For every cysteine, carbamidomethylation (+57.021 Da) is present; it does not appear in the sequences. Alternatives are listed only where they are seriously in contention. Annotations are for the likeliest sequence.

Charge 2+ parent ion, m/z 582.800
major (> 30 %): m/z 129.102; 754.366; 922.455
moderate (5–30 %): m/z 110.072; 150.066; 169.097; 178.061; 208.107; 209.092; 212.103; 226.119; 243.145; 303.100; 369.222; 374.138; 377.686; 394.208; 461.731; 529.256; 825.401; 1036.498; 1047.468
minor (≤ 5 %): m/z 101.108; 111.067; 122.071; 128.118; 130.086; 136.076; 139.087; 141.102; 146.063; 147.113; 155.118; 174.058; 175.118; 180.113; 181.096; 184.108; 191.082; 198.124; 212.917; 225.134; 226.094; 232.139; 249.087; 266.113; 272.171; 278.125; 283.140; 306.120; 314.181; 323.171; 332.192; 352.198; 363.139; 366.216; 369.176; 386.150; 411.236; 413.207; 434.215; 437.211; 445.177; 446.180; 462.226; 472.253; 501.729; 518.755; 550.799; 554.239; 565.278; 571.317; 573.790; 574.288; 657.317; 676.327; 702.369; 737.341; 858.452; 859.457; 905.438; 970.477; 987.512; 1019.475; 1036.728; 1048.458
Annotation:
175.118,y1
272.171,y2
369.222,y3
529.256,y4
657.317,y5
754.366,y6
377.686,y6^2
825.401,y7
413.207,y7^2
922.455,y8
461.731,y8^2
1036.498,y9
518.755,y9^2
243.145,b2
411.236,b4
352.198,y3-NH3
737.341,y6-NH3
369.176,y6-NH3^2
905.438,y8-NH3
1019.475,y9-NH3
225.134,b2-H2O
226.119,b2-NH3
323.171,b3-NH3
394.208,b4-NH3
101.108,a1
573.790,p-H2O^2
574.288,p-NH3^2
141.102,int. PA-CO
169.097,int. PA
184.108,int. NP-CO
212.103,int. NP
283.140,int. NPA
386.150,int. PQC
554.239,int. PAPQC
Leading candidate: KNPAPQCPPR
Probability: 99%
Also possible: nothing close
Modifications: only the fixed ones
Matched intensity: 61%
Cleavages seen: 9 of 9
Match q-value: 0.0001
Source protein: Ryanodine receptor 1 (Ryr1, E9PZQ0)
Residues: 1586-1595
Measured neutral mass: 1163.585 Da
Order not fixed by the main ion series: none

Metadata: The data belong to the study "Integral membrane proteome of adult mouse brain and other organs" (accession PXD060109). Derived from Mus musculus. Sample conditions: genotype: wild type; material: skeletal muscle; extract: integral membrane fraction (carbonate-extracted); time: adult. The digesting enzyme was trypsin.